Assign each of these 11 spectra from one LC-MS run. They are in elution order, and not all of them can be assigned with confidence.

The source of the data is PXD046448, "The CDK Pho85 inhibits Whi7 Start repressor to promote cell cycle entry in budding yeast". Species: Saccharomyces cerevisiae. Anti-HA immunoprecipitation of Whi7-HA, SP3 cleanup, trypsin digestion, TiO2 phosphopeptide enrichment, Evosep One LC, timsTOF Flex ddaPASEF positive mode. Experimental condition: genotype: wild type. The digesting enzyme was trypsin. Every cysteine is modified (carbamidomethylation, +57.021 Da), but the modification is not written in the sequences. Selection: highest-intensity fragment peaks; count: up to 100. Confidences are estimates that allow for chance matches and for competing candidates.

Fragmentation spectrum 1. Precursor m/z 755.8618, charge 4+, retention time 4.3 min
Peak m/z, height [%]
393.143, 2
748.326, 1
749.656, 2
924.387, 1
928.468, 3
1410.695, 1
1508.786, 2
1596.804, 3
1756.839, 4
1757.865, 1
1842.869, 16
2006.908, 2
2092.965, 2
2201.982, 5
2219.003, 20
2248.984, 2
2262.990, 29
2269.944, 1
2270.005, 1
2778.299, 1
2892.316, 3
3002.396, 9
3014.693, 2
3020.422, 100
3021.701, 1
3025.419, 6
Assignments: 748.33 -> b12-NH3++, 928.47 -> b7, 1508.79 -> y13, 1842.87 -> y16, 2092.97 -> y18, 2778.30 -> y23, 2892.32 -> y24, 3020.42 -> p
Putative peptide: KNWVERN[Deamidated]SYSCSVVHEGLHNHHTTK (confidence 25%); else KNWVERNSYSCSVVHEGLHN[Deamidated]HHTTK (confidence 15%); else KN[Deamidated]WVERNSYSCSVVHEGLHNHHTTK (confidence 10%)
Precursor neutral mass: 3019.418 Da

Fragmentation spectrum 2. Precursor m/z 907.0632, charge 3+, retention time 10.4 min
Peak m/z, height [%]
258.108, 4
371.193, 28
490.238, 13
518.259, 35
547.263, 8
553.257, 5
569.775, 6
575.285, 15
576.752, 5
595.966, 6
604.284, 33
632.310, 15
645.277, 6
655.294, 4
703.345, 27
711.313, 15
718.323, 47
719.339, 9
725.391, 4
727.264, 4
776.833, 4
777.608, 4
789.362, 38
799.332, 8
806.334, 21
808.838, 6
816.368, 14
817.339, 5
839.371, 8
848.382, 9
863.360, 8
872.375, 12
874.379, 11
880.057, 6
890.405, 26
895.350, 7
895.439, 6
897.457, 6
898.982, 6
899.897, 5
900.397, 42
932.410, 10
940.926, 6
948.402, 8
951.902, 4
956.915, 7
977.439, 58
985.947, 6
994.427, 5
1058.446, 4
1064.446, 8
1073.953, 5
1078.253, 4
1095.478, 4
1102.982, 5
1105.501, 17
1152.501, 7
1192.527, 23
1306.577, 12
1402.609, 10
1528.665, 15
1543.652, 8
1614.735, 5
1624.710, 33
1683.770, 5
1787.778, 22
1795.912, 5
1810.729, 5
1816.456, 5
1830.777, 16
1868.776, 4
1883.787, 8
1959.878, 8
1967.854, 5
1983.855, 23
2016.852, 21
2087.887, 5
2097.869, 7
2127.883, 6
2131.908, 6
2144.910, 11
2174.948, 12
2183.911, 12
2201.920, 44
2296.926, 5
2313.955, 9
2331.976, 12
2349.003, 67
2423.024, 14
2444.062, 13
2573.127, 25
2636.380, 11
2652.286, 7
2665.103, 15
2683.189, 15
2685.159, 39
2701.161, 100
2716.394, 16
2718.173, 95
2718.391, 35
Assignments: no ion series assigned
Putative peptide: unidentified
Precursor neutral mass: 2718.168 Da

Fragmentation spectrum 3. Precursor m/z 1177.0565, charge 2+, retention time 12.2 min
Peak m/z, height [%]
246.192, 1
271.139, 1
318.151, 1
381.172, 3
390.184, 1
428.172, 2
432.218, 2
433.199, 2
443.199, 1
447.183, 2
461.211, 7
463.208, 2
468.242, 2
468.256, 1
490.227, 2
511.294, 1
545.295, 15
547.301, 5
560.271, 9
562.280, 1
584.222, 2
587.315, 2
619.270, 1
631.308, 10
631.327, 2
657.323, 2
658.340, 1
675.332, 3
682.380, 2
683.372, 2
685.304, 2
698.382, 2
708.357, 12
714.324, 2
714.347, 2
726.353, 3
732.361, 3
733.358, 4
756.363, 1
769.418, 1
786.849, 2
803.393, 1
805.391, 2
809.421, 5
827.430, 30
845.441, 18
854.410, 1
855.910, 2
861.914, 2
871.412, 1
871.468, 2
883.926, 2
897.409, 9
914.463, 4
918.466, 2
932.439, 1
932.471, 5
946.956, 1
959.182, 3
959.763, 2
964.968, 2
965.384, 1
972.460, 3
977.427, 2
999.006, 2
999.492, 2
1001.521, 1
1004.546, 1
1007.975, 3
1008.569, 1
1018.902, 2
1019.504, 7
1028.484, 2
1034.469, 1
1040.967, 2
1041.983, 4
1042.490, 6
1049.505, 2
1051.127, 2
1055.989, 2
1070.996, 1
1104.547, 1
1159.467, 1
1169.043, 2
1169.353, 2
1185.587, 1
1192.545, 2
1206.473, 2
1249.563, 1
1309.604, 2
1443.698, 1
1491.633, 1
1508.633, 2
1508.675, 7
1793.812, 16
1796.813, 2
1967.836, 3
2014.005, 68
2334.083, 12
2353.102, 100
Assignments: 443.20 -> b3-H2O, 461.21 -> b3, 545.30 -> y5, 560.27 -> b4, 631.31 -> b5, 708.36 -> y6, 854.41 -> y7-NH3, 861.91 -> y16++, 871.41 -> y7, 918.47 -> b8, 946.96 -> y18++, 972.46 -> y8, 1055.99 -> y19++
Putative peptide: LEW[Dioxidation]VASISGGVSYTYYPDSVK (confidence 40%)
Precursor neutral mass: 2352.098 Da

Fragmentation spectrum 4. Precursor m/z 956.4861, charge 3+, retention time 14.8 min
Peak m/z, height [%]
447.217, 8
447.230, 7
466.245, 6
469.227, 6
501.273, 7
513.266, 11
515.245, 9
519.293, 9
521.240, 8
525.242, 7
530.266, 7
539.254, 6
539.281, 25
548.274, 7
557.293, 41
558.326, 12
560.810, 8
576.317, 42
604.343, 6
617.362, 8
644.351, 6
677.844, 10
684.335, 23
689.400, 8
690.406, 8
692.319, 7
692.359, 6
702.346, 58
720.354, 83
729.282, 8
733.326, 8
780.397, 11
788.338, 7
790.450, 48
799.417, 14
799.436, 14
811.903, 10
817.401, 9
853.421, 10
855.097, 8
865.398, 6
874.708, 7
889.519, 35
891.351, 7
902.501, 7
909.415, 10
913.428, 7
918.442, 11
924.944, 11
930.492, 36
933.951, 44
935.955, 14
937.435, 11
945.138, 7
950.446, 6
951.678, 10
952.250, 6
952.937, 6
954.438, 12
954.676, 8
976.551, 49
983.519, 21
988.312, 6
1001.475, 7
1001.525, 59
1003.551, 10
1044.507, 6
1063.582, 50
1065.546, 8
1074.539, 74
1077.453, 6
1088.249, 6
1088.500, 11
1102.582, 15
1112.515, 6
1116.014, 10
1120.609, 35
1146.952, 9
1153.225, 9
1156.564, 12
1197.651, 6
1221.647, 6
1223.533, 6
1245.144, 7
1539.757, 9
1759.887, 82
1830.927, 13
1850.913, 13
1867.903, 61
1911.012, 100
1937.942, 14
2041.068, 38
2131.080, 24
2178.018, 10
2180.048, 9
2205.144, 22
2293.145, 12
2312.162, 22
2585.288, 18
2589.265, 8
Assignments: 519.29 -> y4, 539.28 -> b6-H2O, 557.29 -> b6, 560.81 -> y11++, 576.32 -> y5, 689.40 -> y6, 692.36 -> a7, 702.35 -> b7-H2O, 720.35 -> b7, 790.45 -> y7, 817.40 -> b8, 889.52 -> y8, 902.50 -> a9, 924.94 -> y18-H2O++, 930.49 -> b9, 933.95 -> y18++, 976.55 -> y9, 983.52 -> b10-H2O, 1001.53 -> b10, 1063.58 -> y10, 1074.54 -> y21++, 1102.58 -> y11-H2O, 1120.61 -> y11, 1221.65 -> y12, 1937.94 -> y19, 2293.15 -> y22-H2O
Putative peptide: TTAPSVYPLAP[Oxidation]VCGDTTGSSVTLGCLVK (confidence 50%)
Precursor neutral mass: 2866.436 Da

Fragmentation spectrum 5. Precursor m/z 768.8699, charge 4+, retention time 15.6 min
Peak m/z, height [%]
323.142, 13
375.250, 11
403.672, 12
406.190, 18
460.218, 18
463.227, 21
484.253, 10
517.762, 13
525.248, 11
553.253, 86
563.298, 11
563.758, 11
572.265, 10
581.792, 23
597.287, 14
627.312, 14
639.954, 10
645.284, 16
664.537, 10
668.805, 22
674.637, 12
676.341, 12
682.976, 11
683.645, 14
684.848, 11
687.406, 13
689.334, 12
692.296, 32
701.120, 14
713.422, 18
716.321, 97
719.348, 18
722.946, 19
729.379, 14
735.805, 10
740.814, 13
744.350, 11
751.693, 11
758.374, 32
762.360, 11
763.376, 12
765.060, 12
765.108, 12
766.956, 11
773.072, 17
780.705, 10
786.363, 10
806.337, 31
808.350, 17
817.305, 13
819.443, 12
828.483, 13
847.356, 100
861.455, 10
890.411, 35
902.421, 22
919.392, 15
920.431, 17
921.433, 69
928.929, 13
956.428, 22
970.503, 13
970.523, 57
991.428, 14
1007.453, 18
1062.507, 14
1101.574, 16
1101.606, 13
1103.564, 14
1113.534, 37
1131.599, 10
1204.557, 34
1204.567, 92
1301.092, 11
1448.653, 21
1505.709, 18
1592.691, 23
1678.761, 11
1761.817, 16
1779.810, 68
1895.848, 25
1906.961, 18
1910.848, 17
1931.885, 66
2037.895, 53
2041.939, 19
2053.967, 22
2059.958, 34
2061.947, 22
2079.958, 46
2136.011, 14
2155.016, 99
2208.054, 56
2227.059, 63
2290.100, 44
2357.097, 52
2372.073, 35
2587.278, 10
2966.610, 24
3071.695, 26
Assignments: no ion series assigned
Putative peptide: unidentified
Precursor neutral mass: 3071.450 Da

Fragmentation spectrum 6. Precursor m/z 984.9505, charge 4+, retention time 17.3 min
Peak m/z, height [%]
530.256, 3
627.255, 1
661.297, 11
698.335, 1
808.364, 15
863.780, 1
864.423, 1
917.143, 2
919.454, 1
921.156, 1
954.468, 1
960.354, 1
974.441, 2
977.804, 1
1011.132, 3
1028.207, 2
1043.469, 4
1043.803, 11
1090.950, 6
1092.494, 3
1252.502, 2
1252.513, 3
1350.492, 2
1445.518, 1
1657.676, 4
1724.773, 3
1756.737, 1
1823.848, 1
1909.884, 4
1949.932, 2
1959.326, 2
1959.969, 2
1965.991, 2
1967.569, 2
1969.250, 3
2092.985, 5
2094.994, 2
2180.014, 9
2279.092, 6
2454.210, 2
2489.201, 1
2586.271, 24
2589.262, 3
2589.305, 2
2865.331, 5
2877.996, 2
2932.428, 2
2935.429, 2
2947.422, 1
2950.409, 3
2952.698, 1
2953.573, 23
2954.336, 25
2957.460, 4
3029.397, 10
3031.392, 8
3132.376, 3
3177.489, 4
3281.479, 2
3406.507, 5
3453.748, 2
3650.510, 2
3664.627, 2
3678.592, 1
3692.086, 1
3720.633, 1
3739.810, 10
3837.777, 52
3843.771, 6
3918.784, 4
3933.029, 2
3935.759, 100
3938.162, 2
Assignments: 530.26 -> b5, 661.30 -> b6, 698.34 -> y18+++, 808.36 -> b7, 974.44 -> b9-H3PO4, 1011.13 -> y26+++, 1043.47 -> y27+++, 1043.80 -> y27+++ M+1, 1092.49 -> y28+++, 1252.50 -> b11-H3PO4, 1350.49 -> b11, 1657.68 -> b14, 1724.77 -> y14, 1756.74 -> b15, 1823.85 -> y15, 2092.99 -> y18, 2180.01 -> y19, 2279.09 -> y20, 2489.20 -> y22, 2586.27 -> y23, 3177.49 -> y28-H3PO4, 3406.51 -> y29, 3720.63 -> y32, 3935.76 -> p
Putative peptide: SKNAEMFPS[Phospho]PT[Phospho]PPLVSPTAVIEEENDDSVREFSR at M+1 (confidence 90%)
Bond coverage: 12 of 33; Precursor neutral mass: 3935.773 Da (M+1 peak)

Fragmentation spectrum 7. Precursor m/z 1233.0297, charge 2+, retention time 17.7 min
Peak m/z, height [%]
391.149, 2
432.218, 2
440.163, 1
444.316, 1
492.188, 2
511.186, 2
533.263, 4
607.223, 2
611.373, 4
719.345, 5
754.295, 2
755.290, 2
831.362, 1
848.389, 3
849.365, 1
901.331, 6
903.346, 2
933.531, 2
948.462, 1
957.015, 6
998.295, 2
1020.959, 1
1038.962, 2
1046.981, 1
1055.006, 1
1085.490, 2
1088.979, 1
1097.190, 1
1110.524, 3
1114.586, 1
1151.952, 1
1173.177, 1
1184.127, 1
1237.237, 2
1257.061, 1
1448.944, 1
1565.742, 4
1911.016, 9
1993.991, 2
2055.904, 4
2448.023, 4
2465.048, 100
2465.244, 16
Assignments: 391.15 -> b3, 432.22 -> y4, 492.19 -> b4, 533.26 -> y5, 607.22 -> b5, 719.35 -> y6, 754.30 -> b6, 831.36 -> y7-NH3, 848.39 -> y7, 901.33 -> b7, 1110.52 -> y9, 2465.05 -> p
Putative peptide: CMVTDFM[Oxidation]PEDIYVEWTNNGK (confidence 90%)
Precursor error: +2.6 ppm; Bond coverage: 10 of 19; Precursor neutral mass: 2464.045 Da

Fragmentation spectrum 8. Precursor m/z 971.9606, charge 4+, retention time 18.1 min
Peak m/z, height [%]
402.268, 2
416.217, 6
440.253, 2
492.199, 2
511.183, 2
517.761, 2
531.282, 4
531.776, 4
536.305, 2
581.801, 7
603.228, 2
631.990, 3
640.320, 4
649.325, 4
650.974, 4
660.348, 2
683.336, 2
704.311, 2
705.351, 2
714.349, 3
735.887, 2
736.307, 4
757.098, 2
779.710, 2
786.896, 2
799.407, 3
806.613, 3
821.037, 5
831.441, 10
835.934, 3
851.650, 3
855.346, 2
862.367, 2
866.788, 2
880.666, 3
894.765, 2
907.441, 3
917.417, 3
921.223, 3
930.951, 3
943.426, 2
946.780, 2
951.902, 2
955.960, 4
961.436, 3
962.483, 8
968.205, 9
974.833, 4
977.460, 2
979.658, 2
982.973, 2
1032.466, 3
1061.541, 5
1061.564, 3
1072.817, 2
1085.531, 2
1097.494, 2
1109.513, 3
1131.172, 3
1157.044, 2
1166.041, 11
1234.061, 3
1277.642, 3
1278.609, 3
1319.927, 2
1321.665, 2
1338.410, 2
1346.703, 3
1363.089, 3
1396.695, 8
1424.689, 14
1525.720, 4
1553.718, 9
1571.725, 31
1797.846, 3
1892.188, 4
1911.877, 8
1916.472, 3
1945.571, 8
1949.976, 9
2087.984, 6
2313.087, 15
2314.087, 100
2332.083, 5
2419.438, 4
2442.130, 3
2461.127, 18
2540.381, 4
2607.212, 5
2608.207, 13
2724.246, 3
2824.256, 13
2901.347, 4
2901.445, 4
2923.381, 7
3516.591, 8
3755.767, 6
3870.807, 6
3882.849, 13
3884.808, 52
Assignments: 416.22 -> b7++, 440.25 -> b4-NH3, 511.18 -> int TDFM[Oxidation], 531.28 -> b9++, 581.80 -> b10++, 649.33 -> y5-NH3, 821.04 -> y20+++, 831.44 -> b7, 955.96 -> p-CH4SO++++, 962.48 -> b8, 1061.54 -> b9, 1277.64 -> b11, 1396.70 -> a12, 1424.69 -> b12, 1553.72 -> b13-H2O, 1571.73 -> b13, 1797.85 -> b15, 2087.98 -> y17, 2314.09 -> y19, 2461.13 -> y20, 2608.21 -> y21, 2824.26 -> y23, 2923.38 -> y24, 3884.81 -> p
Putative peptide: KQVTLTCMVTDFM[Oxidation]PEDIYVEWTNN[Deamidated]GKTELNYK (confidence 30%); else KQVTLTCMVTDFM[Oxidation]PEDIYVEWTNNGKTELN[Deamidated]YK (confidence 10%); else KQVTLTCMVTDFM[Oxidation]PEDIYVEWTN[Deamidated]NGKTELNYK (confidence 5%)
Precursor neutral mass: 3883.813 Da

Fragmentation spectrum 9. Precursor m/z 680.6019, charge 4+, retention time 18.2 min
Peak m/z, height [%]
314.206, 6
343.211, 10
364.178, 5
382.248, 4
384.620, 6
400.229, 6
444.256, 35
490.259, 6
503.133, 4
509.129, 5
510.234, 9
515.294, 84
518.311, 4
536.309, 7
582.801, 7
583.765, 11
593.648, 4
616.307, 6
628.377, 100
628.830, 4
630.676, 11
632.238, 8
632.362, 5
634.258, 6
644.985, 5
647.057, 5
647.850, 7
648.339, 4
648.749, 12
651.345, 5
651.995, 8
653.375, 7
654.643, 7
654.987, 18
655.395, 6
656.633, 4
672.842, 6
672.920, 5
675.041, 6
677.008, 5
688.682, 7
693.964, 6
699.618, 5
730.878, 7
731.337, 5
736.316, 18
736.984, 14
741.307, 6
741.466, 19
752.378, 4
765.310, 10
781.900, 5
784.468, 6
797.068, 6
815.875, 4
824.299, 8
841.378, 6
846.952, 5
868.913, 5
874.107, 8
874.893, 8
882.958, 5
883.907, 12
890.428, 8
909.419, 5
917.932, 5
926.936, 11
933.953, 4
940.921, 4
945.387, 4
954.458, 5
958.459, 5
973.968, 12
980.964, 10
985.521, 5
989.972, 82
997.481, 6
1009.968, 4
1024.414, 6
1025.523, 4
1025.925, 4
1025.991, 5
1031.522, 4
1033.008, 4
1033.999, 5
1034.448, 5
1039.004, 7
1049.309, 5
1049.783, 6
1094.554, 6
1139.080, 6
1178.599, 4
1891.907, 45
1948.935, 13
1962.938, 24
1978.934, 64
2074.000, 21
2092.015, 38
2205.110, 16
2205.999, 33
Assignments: 314.21 -> b3, 343.21 -> y3, 444.26 -> y4, 515.29 -> y5, 628.38 -> y6, 741.47 -> y7, 868.91 -> y16++, 1025.52 -> y19++, 1891.91 -> b17, 1978.93 -> b18, 2074.00 -> b19-H2O, 2092.02 -> b19, 2205.11 -> b20
Putative peptide: VLTINELISPNLDTESNSLLATPAR with a calcium ion in place of two protons (+37.947 Da); the site is not settled (confidence 40%)
Precursor neutral mass: 2718.378 Da

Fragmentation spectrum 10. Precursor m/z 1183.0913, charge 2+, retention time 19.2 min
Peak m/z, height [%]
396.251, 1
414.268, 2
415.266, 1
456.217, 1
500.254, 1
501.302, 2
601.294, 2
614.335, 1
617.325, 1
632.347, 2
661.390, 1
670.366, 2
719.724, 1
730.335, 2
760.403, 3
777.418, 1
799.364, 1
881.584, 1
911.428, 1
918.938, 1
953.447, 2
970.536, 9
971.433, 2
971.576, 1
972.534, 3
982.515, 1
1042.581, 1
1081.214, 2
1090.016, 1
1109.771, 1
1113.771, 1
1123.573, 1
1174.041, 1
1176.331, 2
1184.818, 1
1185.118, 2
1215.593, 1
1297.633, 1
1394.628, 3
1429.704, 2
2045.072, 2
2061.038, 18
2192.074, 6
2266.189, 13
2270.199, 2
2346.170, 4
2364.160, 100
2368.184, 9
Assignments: 414.27 -> y4, 501.30 -> y5, 601.29 -> b6, 614.34 -> y6-H2O, 632.35 -> y6, 730.34 -> b7, 760.40 -> y7, 799.36 -> b8-H3PO4, 970.54 -> y9, 1394.63 -> b13, 2061.04 -> y19, 2192.07 -> y20, 2364.16 -> p
Putative peptide: TAMPSLES[Phospho]PSSLLPIQMSPLGK at M+1 (confidence 50%); else TAMPSLESPSS[Phospho]LLPIQMSPLGK at M+1 (confidence 25%); else TAMPSLESPS[Phospho]SLLPIQMSPLGK at M+1 (confidence 10%)
Precursor neutral mass: 2364.168 Da (M+1 peak)

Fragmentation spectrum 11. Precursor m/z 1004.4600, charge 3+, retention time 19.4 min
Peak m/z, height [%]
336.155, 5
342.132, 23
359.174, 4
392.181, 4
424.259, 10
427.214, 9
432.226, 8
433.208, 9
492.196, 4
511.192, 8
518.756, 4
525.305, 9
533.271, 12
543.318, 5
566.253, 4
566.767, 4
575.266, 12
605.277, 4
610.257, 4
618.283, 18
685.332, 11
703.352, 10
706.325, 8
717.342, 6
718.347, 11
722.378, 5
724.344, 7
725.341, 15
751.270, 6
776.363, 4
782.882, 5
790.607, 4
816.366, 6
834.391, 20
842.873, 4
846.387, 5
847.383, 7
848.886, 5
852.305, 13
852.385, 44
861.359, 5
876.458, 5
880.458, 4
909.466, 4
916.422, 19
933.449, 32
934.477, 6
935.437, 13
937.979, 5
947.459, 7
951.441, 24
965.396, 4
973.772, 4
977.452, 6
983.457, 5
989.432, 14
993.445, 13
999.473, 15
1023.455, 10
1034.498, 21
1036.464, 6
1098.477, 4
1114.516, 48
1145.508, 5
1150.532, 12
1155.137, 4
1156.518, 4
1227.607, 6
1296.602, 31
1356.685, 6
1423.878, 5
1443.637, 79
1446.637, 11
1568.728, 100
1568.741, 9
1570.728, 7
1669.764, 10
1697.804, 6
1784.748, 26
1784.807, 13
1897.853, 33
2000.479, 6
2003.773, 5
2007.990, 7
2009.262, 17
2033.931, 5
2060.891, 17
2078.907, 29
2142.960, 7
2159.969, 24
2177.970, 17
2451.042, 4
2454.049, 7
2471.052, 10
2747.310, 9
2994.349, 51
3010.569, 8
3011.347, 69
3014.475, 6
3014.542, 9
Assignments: 342.13 -> int PED, 392.18 -> int DIY, 424.26 -> b4-H2O, 432.23 -> y4, 492.20 -> int TCMV, 525.31 -> b5-H2O, 533.27 -> y5, 543.32 -> b5, 618.28 -> int PEDIY, 685.33 -> b6-H2O, 703.35 -> b6, 706.33 -> y6-NH3, 717.34 -> int PEDIYV, 776.36 -> y13-NH3++, 816.37 -> b7-H2O, 834.39 -> b7, 852.39 -> y7, 916.42 -> b8-NH3, 933.45 -> b8, 951.44 -> y8, 989.43 -> y16++, 1034.50 -> b9, 1114.52 -> y9, 1227.61 -> y10, 1296.60 -> b11, 1443.64 -> b12, 1568.73 -> y13, 1784.75 -> b15, 1897.85 -> b16, 2060.89 -> b17, 2078.91 -> y17, 2142.96 -> b18-NH3, 2159.97 -> b18, 2177.97 -> y18, 2451.04 -> y20-H2O, 3011.35 -> p
Putative peptide: QVTLTCMVTDFM[Oxidation]PEDIYVEW[Trp->Kynurenin]TNNGK (confidence 90%)
Precursor error: +6.1 ppm; Bond coverage: 13 of 24; Precursor neutral mass: 3010.358 Da